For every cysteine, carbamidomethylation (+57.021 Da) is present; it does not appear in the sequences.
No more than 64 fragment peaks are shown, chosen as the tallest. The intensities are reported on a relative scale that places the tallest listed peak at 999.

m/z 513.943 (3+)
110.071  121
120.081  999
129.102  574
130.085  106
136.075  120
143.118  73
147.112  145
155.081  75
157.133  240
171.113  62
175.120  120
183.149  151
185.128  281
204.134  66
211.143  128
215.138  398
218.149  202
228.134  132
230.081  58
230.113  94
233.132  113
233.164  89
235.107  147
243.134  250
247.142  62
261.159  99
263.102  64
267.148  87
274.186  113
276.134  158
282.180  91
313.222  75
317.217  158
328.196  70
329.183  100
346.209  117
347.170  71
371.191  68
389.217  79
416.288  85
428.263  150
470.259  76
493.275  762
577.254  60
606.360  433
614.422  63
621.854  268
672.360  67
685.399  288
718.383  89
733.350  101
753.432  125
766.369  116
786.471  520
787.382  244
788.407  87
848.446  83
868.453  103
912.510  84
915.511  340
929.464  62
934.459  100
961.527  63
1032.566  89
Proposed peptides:
1) VKTQSGADFLFQAK | 99%
Modified residues: none
Chemical formula: C70H110N18O21
Theoretical neutral mass: 1538.8093 Da
Bond coverage: 7 of 13
Residues whose order the peaks leave open: V1-A7
Assignments: 120.08 -> F immonium; 493.28 -> y4; 129.10 -> y1-H2O; 606.36 -> y5; 787.38 -> b8; 218.15 -> y2; 147.11 -> y1; 211.14 -> b2-NH3; 753.43 -> y6; 346.21 -> y3; 130.09 -> y1-NH3; 868.45 -> y7; 329.18 -> y3-NH3; 934.46 -> b9; 389.22 -> int. LFQ; 347.17 -> int. FQA; 328.20 -> y3-H2O; 672.36 -> b7; 247.14 -> y4++
Likely also present: IEGDVVVLGK, 2+, precursor 514.80. Ions: 204.13 -> y2; 243.13 -> b2; 317.22 -> y3; 416.29 -> y4; 614.42 -> y6; 786.47 -> y8; 915.51 -> y9

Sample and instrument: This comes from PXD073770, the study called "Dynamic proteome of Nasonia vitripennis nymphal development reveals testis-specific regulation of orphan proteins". Sample species: Nasonia vitripennis. Protein digestion was performed with trypsin. Analysis was carried out on Q Exactive HF.